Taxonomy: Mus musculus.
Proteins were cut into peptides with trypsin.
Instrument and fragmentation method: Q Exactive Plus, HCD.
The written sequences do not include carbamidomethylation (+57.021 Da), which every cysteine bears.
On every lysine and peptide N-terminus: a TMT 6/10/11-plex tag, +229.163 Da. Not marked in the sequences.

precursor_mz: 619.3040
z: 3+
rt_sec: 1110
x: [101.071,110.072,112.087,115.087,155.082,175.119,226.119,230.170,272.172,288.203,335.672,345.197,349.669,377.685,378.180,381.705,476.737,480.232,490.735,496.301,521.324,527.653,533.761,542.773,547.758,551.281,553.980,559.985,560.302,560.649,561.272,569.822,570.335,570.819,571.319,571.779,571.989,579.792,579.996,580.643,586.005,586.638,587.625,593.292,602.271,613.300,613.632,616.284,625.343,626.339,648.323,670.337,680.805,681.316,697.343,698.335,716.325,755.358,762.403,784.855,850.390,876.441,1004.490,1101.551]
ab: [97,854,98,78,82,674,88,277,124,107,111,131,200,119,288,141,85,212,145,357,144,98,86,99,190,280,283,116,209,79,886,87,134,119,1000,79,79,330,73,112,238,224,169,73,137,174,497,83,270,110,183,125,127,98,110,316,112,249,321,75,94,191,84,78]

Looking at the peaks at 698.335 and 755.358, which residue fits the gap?
Gap of 57.023 observed, consistent with residue mass 57.021 for glycine (G).

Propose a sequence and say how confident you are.
1) DTN[Deamidated]HGPQNHEAHLR (0.98)

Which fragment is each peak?
561.272 [b3] | 110.072 [immonium H] | 175.119 [y1] | 613.632 [parent-NH3+++] | 496.301 [y4] | 579.792 [y10++] | 762.403 [y6] | 698.335 [b4] | 378.180 [b5++] | 551.281 [y9++] | 230.170 [tag ion] | 625.343 [y5] | 755.358 [b5] | 349.669 [b4++] | 876.441 [y7] | 547.758 [b8++] | 648.323 [y11++] | 613.300 [parent-H2O+++] | 490.735 [b7++] | 381.705 [y6++] | 345.197 [b1] | 680.805 [b10++] | 670.337 [a4] | 716.325 [b11++] | 288.203 [y2] | 542.773 [y9-NH3++] | 112.087 [immonium R-NH3] | 101.071 [immonium Q] | 226.119 [int PQ] | 616.284 [b9++] | 155.082 [int GP] | 1101.551 [y9] | 784.855 [b12++]